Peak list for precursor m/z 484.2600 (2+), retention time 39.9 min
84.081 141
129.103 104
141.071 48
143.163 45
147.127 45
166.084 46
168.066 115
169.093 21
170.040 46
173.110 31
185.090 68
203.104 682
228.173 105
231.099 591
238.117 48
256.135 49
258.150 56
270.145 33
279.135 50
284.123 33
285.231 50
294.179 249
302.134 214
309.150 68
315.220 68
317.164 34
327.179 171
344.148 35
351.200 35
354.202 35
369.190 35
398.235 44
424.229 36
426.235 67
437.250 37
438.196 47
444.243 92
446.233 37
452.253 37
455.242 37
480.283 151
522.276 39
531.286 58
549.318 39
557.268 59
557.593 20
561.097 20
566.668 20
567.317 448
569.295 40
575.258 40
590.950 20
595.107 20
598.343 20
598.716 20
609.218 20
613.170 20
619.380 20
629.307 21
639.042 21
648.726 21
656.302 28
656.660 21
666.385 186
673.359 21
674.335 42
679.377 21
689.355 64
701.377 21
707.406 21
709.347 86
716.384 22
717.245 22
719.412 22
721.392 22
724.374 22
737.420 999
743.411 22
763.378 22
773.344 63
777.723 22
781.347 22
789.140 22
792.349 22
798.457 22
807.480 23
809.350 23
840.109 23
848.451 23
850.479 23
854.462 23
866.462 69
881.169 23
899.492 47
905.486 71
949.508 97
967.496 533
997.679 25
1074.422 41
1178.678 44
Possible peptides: {"TEAVSSVKF": "99%"}
Precursor mass error: +3.3 ppm | Share of listed intensity explained: 53% | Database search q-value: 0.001 | From protein: WD repeat-containing protein 5B (WDR5B, Q86VZ2) | Species: Homo sapiens | Neutral mass: 966.505 Da
Explained peaks:
737.420 y7
203.104 a2
231.099 b2
567.317 y5
294.179 y2
302.134 b3
666.385 y6
480.283 y4
84.081 Imm-K-NH3
228.173 int(VK)
866.462 y8
557.268 b6-H2O
166.084 y1
674.335 b7
575.258 b6
549.318 y5-H2O
284.123 b3-H2O
848.451 y8-H2O
719.412 y7-H2O

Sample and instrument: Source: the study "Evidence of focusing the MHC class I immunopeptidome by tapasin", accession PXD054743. Species: Homo sapiens. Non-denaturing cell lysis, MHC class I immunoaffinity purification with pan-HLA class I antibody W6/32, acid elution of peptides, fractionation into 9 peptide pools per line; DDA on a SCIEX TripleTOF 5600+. Sample details: strain: LCL 721.220; material: B-lymphoblast cell line; genotype: HLA-B*44:05 W147A mutant with tapasin; extract: MHC class I immunoaffinity purified peptides, acid eluted; fraction: 4. Protease digestion: not performed. Spectrometer: TripleTOF 5600.